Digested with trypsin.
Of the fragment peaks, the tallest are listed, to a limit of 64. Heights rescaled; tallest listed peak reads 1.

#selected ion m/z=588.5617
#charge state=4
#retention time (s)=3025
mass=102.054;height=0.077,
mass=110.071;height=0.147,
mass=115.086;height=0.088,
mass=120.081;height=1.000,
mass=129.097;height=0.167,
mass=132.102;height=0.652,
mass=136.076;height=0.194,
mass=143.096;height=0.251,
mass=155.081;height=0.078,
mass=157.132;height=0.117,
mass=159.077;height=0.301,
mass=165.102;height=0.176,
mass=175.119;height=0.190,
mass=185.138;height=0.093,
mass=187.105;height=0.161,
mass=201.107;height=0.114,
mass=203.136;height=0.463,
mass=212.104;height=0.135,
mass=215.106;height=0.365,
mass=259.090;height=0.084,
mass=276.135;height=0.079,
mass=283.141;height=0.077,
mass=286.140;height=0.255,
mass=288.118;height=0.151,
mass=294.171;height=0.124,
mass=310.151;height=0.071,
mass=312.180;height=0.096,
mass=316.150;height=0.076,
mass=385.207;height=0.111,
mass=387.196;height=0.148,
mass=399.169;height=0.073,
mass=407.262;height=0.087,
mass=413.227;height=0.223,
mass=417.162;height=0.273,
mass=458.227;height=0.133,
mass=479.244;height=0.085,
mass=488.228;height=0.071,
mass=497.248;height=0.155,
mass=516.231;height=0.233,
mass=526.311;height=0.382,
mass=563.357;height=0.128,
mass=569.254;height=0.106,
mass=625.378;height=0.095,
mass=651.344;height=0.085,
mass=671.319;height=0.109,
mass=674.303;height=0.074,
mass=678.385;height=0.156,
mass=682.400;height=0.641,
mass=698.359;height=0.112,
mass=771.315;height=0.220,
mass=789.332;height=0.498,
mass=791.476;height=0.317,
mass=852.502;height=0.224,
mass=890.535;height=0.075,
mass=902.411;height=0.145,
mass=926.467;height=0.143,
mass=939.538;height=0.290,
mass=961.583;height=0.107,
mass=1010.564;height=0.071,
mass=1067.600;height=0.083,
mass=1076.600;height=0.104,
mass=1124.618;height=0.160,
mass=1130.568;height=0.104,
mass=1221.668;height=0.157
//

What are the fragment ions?
ion	m/z
y(1)	175.119
y(2)	312.180
y(3)	413.227
y(4)	526.311
y(5)	625.378
y(6)	682.400
y(8)	852.502
y(9)	939.538
y(10)	1010.564
y(11)	1067.600
y(12)	1124.618
y(13)	1221.668
b(2)	276.135
b(6)	698.359
b(8)	926.467
b(10)	1130.568
GPG internal	212.104
PGGA internal	283.141
ATH internal	310.151
imm(H)	110.071
imm(F)	120.081

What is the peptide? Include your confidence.
1) FQATHILDFGPGGASGLGVLTHR - high